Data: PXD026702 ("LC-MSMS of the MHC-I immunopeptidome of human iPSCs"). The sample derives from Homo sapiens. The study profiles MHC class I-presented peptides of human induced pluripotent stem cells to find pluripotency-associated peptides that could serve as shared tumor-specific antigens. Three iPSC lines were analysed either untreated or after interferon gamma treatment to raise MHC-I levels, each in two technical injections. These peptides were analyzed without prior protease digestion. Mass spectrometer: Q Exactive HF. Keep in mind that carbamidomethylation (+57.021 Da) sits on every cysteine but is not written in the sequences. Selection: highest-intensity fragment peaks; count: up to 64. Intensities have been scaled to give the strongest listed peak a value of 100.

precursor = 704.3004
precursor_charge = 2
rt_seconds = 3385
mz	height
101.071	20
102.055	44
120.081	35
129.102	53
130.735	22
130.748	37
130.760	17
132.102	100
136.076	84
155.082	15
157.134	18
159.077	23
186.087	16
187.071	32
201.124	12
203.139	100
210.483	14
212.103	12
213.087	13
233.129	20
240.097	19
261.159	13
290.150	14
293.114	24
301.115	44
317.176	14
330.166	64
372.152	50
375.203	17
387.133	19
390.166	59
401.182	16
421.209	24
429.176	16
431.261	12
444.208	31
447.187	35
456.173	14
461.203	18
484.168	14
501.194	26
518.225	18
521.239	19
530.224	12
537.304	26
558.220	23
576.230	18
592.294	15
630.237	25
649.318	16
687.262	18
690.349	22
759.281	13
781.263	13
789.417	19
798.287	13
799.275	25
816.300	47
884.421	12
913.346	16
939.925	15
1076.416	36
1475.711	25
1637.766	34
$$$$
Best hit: DANAEEEGPYEAL
Est. probability: 0.99
PTMs: none
Monoisotopic mass: 1406.5838 Da
Share of listed intensity explained: 49%
Protein: Ankyrin repeat and SAM domain-containing protein 1A (ANKS1A, Q92625)
Organism: Homo sapiens
Observed mass: 1406.586 Da
Peak assignments: 102.055 imm. E, 132.102 y1, 136.076 imm. Y, 159.077 a2, 187.071 b2, 203.139 y2, 301.115 b3, 372.152 b4, 390.166 int PYE, 447.187 int EGPY, 461.203 int PYEA, 484.168 b5-NH3, 501.194 b5, 592.294 y5, 630.237 b6, 649.318 y6, 759.281 b7, 798.287 b8-H2O, 799.275 b8-NH3, 816.300 b8, 913.346 b9, 1076.416 b10